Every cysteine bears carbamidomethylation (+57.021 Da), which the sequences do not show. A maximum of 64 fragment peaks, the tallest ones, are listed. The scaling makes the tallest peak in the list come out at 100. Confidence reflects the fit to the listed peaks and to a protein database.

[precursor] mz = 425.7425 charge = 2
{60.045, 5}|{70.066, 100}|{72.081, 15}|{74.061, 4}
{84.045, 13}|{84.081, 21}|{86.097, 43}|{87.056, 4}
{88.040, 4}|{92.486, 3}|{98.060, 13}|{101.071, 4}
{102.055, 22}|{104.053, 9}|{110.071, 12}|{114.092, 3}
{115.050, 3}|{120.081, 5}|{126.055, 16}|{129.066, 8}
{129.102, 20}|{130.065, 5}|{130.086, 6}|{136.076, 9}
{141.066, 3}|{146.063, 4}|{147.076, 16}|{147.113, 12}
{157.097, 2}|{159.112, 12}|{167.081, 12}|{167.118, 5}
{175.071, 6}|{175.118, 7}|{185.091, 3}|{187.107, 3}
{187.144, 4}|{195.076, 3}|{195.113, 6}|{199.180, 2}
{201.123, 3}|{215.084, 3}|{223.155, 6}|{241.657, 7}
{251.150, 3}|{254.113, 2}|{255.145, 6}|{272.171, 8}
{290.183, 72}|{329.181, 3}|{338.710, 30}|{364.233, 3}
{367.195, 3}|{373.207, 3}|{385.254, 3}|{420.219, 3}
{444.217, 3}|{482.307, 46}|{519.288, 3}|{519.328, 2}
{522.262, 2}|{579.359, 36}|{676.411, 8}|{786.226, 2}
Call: SSPPPLPR
Chance of being right: 0.99
Other possibilities: none close
Precursor error: -0.5 ppm; Intensity explained: 60%; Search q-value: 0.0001; Observed mass: 849.470 Da
Fragment annotation: 70.066 imm P, 290.183 y5 2+, 482.307 y4, 86.097 imm L/I, 579.359 y5, 338.710 y6 2+, 147.076 a2, 167.081 int SP-H2O, 676.411 y6, 272.171 y2, 241.657 y4 2+, 175.118 y1, 175.071 b2, 195.113 int PP, 255.145 y2-NH3, 167.118 int PP-CO, 60.045 a1, 185.091 int SP, 385.254 y3, 157.097 int SP-CO, 254.113 b3-H2O

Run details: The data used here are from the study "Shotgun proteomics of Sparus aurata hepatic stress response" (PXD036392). The sample was taken from Sparus aurata. Conditions of this sample: material: liver; trial: overcrowding; time: 54 days. Proteins were digested with trypsin. The mass spectrometer was Q Exactive.